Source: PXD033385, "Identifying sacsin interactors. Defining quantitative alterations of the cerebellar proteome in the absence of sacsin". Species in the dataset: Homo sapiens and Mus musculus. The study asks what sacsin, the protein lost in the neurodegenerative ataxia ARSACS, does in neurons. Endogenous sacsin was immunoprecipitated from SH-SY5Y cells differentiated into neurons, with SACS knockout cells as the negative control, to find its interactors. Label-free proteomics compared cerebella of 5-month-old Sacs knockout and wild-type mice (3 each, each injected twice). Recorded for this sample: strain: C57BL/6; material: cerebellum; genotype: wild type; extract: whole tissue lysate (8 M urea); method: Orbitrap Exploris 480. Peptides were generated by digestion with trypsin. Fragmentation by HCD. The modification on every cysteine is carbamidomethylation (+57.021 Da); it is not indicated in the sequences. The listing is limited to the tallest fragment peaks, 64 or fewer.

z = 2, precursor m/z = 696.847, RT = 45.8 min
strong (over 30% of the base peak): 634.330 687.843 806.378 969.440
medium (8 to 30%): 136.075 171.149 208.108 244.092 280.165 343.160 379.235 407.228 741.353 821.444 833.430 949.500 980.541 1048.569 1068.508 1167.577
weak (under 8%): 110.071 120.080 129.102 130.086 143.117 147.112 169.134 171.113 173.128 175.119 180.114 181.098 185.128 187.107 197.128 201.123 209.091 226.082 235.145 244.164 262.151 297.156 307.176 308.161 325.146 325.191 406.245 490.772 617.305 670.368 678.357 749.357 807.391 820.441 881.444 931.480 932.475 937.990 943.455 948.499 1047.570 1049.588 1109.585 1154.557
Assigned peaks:
y5: 634.330
parent-18^2: 687.843
y8: 969.440
y7: 806.378
b7-18: 741.353
y10: 1167.577
y9: 1068.508
b2-18: 208.108
b4-17: 407.228
Y immonium: 136.075
y1: 175.119
y6: 749.357
internal-PV: 197.128
b2-17: 209.091
b3-17: 308.161
b4-18: 406.245
y2: 262.151
internal-PV-28: 169.134
b3-18: 307.176
y5-17: 617.305
F immonium: 120.080
Best hit: QPVVYGDPFQSR
Certainty: 99%
Elemental formula: C63H93N17O19; Calculated monoisotopic mass: 1391.6834 Da; Intensity explained: 62%; Bonds covered: 8 of 11; Protein: Protein bassoon (Bsn, O88737); Position in protein: 1752-1763; Species: Mus musculus; Order not shown by the fragments: Q1-P2, P8-Q10
Probably co-isolated: ENVVQSVTSVAEK, charge 2, m/z 695.36; its peaks: y1 147.112, b2 244.092, b3 343.160, y8 820.441, y9 948.499, y10 1047.570